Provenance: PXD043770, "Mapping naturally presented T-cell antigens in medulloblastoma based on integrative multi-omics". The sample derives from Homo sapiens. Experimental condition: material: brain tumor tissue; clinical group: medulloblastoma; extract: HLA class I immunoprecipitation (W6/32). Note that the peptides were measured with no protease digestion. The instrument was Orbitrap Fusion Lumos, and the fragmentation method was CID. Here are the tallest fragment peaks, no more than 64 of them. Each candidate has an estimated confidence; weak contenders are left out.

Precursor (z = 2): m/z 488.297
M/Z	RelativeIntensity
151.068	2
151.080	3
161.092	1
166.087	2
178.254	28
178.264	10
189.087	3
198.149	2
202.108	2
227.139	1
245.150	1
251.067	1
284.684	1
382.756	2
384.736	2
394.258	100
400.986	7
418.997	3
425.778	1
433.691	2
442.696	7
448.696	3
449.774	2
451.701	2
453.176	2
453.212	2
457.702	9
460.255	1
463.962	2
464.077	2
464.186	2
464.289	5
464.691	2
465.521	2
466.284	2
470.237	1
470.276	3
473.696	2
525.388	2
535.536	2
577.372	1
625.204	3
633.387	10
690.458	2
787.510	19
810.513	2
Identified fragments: 161.09 [a2], 166.09 [y1], 189.09 [b2], 394.26 [y7²⁺], 464.29 [y4], 577.37 [y5], 787.51 [y7], 810.51 [b8]
Interpretation: TSLPLGKLF
Probability correct: 65%
Close rivals: TSPLLGKLF, probability 35%
The peaks leave doubt about the order of one residue pair.
Measured neutral mass: 974.579 Da